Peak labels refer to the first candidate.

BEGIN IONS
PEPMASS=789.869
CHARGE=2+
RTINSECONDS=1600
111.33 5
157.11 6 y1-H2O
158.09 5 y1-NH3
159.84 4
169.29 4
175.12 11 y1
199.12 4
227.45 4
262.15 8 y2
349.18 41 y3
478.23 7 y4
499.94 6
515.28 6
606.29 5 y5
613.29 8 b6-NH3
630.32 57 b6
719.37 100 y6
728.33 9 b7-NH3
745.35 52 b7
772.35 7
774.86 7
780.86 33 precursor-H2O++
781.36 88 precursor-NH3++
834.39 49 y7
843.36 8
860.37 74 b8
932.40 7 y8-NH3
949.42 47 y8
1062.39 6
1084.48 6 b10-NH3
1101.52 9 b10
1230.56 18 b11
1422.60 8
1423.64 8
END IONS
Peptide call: RSISADDDLQESSR (prob. 99%)
Elemental formula: C61H103N21O28 | Bond coverage: 8 of 13 | Species: Homo sapiens

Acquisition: The sample was obtained from Homo sapiens. Fragmentation type: HCD.